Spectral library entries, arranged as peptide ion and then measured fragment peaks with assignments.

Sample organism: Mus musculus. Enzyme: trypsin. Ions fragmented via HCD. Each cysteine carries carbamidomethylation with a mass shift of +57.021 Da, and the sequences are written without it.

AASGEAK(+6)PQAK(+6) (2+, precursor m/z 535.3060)
102.990(7)
115.087(65) = a2+
117.180(5)
131.082(5)
134.517(8)
135.122(29) = y1-H2O+
136.106(6) = y1-NH3+
143.081(47) = b2+
145.061(18) = internal SG
153.133(9) = y1+
183.093(5)
206.159(8) = y2-H2O+
224.170(8) = y2+
226.119(9) = internal PQ
230.114(7) = b3+
269.124(5) = b4-H2O+
274.102(16) = internal SGE
297.155(5) = internal PQA
305.563(57)
305.584(9)
345.140(9) = internal ASGE
362.930(6)
398.166(5) = b5-H2O+
410.835(7)
420.752(22) = y8++
428.840(8)
431.270(6) = y4-H2O+
449.281(100) = y4+
455.264(6) = y9-H2O++
464.268(56) = y9++
499.787(19) = y10++
513.271(5)
583.395(8) = y5+
654.434(29) = y6+
712.372(5)
783.476(16) = y7+
833.209(5)
840.497(28) = y8+
846.441(5) = b9+
927.526(39) = y9+
Assignment confidence: 0.99

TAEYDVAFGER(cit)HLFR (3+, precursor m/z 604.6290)
101.071(11)
102.056(10) = Imm-E
120.081(14) = Imm-F
136.076(16) = Imm-Y
145.097(100) = a2+
173.092(65) = b2+
175.119(11) = y1+
187.108(11) = internal DV-CO
191.118(8)
201.087(9) = internal AE
215.103(10) = internal DV
247.108(10)
265.119(11)
275.102(10)
279.098(12) = internal YD
286.140(9) = internal DVA
302.135(11) = b3+
305.567(8)
322.188(13) = y2+
378.166(5) = internal YDV
390.129(17) = internal EYD-H2O
408.140(9) = internal EYD
435.272(9) = y3+
449.731(7) = y7-NH3++
461.202(6)
523.264(5) = y8-NH3++
531.777(8) = y8++
567.298(8) = y9++
572.331(34) = y4+
616.829(5) = y10++
729.415(6) = y5+
872.475(13)
898.453(11) = y7-NH3+
915.481(18) = y7+
1019.541(12)
1045.525(7) = y8-NH3+
1062.545(14) = y8+
1090.582(8)
1116.562(8) = y9-NH3+
1133.586(10) = y9+
Assignment confidence: 0.90

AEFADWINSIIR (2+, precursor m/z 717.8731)
102.055(12) = Imm-E
110.072(21)
116.983(5)
120.081(100) = Imm-F
129.102(15)
135.122(22)
136.076(19)
143.118(7)
153.133(6)
155.081(11)
159.092(17) = Imm-W
166.086(5)
173.092(38) = a2+
173.128(7) = internal SI-CO
175.119(25) = y1+
183.149(5)
187.144(9)
191.118(13) = internal FA-CO
199.180(6)
201.087(60) = b2+
201.123(10) = internal SI
215.139(7)
219.112(13) = internal FA
228.133(6) = internal IN
249.123(5)
263.138(6)
274.118(7) = internal DW-CO
288.202(13) = y2+
302.113(6) = internal DW
305.572(11)
315.164(6) = internal INS
334.139(22) = internal FAD
348.155(25) = b3+
488.318(11) = y4+
602.362(45) = y5+
715.445(50) = y6+
901.524(47) = y7+
1016.550(49) = y8+
1087.589(32) = y9+
1234.657(15) = y10+
Assignment confidence: 0.99

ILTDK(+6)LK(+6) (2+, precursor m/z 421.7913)
102.055(20)
110.072(33)
116.983(40)
117.066(10)
120.081(30)
127.050(10)
129.102(49)
130.086(15)
135.122(100) = y1-H2O+
136.076(28)
136.106(9) = y1-NH3+
145.061(13)
147.113(19)
153.133(14) = y1+
173.129(9)
175.119(26)
187.144(18)
199.180(64) = a2+
215.139(19)
227.175(14) = b2+
228.650(17)
250.149(9)
266.217(12) = y2+
351.197(9) = internal TDK(+6)
400.332(16) = y3+
446.270(11)
456.293(83)
464.281(26) = internal LTDK(+6)
480.246(12)
536.386(9)
563.283(9)
571.320(15)
584.339(11)
616.312(10)
616.407(64) = y5+
664.330(14)
700.363(9)
728.326(10)
728.393(9)
729.490(31) = y6+
Assignment confidence: 0.99

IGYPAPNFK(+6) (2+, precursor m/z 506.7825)
101.071(6)
104.053(16)
115.087(10)
116.071(6)
120.081(11) = Imm-F
127.087(5)
129.102(6)
135.122(5) = y1-H2O+
136.076(100) = Imm-Y
141.102(4) = internal PA-CO
145.097(6)
169.097(6) = internal PA
171.113(8) = b2+
201.123(6)
212.103(6) = internal PN
213.087(4)
229.129(4)
233.165(4)
238.119(10)
246.156(4)
256.129(6)
270.108(8)
300.202(5) = y2+
305.574(4)
325.658(4)
340.197(15) = y6++
359.171(4) = internal PNF
377.198(8)
469.224(4)
494.270(4) = y4-NH3+
511.297(42) = y4+
525.231(12)
540.260(26)
582.336(9) = y5+
622.283(5)
651.292(9)
668.319(29)
679.387(36) = y6+
799.357(5)
899.473(8) = y8+
Assignment confidence: 0.99